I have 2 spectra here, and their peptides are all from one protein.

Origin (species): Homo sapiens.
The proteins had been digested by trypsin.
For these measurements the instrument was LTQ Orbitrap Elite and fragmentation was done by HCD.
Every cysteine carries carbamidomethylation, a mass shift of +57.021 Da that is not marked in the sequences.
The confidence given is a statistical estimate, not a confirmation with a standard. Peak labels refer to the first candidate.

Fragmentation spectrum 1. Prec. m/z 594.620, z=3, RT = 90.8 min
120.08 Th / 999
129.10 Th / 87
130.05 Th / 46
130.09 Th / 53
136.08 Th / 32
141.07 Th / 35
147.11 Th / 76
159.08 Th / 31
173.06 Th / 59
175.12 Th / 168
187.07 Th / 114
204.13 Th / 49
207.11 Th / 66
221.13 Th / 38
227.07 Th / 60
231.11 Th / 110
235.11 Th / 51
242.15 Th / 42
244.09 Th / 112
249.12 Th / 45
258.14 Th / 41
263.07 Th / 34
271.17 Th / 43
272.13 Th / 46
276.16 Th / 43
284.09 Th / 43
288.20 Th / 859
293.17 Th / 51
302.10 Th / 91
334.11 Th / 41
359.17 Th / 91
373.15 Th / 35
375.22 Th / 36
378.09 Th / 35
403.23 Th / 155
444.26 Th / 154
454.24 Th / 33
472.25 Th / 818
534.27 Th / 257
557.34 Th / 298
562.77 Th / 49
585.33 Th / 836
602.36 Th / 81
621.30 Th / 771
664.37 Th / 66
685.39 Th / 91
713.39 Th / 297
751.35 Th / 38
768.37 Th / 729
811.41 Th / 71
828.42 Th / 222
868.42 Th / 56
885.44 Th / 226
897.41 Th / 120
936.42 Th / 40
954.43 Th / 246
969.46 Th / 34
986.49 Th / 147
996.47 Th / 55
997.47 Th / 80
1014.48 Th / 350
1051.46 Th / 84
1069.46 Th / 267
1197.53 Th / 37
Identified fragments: y1+ +R at 175.12, y2+ +L at 288.20, y3+ +D at 403.23, y4+ +M at 534.27, y5+ +S at 621.30, y6+ +F at 768.37, y7+ +E at 897.41, y8+ +G at 954.43, y9+ +D at 1069.46, y10+ +Q at 1197.53, b2+ +RD at 272.13, b3+ +S at 359.17, b4+ +L at 472.25, b5+ +L at 585.33, b5++ at 293.17, b6+ +Q at 713.39, b7+ +D at 828.42, b8+ +G at 885.44, b9+ +E at 1014.48, y2-NH3+ at 271.17, y6-NH3+ at 751.35, y8-H2O+ at 936.42, b4-H2O+ at 454.24, b8-NH3+ at 868.42, b9-H2O+ at 996.47, a4+ at 444.26, a5+ at 557.34, a6+ at 685.39, a9+ at 986.49, int(GE-CO) at 159.08, int(DG) at 173.06, int(GE) at 187.07, int(FS-CO) at 207.11, int(FS) at 235.11, int(LQ) at 242.15, int(QD) at 244.09, int(DGE-H2O) at 284.09, int(DGE) at 302.10, int(SMD) at 334.11, immonium F at 120.08
Possible peptides:
#1 RDSLLQDGEFSMDLR 99%

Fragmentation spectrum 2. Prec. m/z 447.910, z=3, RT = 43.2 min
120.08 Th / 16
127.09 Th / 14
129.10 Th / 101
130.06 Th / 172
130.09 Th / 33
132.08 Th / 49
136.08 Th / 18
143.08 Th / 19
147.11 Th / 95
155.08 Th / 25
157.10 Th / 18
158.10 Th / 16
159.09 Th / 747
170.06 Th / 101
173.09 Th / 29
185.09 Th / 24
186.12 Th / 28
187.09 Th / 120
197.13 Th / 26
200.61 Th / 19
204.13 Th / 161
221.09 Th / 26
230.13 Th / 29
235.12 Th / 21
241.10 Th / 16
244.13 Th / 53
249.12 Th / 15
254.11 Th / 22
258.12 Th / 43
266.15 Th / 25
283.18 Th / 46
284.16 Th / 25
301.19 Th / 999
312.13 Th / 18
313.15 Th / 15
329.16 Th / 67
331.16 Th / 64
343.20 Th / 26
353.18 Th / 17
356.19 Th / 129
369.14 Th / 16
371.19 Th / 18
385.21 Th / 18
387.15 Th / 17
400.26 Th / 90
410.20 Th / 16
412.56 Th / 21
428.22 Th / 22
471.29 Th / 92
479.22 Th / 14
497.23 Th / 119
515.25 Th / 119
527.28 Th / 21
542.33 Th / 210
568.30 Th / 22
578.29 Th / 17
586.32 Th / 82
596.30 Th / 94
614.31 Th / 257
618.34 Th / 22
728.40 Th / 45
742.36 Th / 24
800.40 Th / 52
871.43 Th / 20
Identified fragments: y1+ +K at 147.11, y2+ +G at 204.13, y3+ +P at 301.19, y4+ +V at 400.26, y5+ +A at 471.29, y6+ +A at 542.33, y7+ +W at 728.40, b2+ +KD at 244.13, b3+ +S at 331.16, b4+ +P at 428.22, b5+ +S at 515.25, b5++ at 258.12, b6+ +V at 614.31, b7+ +W at 800.40, b8+ +A at 871.43, y1-H2O+ at 129.10, y1-NH3+ at 130.09, y2-H2O+ at 186.12, y3-H2O+ at 283.18, y3-NH3+ at 284.16, y7-NH3++ at 356.19, b3-H2O+ at 313.15, b4-H2O+ at 410.20, b5-H2O+ at 497.23, b5-H2O++ at 249.12, b6-H2O+ at 596.30, a6+ at 586.32, int(PG-CO) at 127.09, int(AA) at 143.08, int(PG) at 155.08, int(SP-CO) at 157.10, int(SP) at 185.09, int(VP) at 197.13, int(WAA) at 329.16, int(SPSV) at 371.19, int(DSPS) at 387.15, immonium W at 159.09
Possible peptides:
#1 KDSPSVWAAVPGK 99%

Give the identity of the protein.
Profilin-1 (PFN1, P07737).

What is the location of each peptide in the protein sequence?
KDSPSVWAAVPGK (26-38), RDSLLQDGEFSMDLR (75-89).

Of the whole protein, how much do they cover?
Sequence coverage: 28/140 residues, 20%.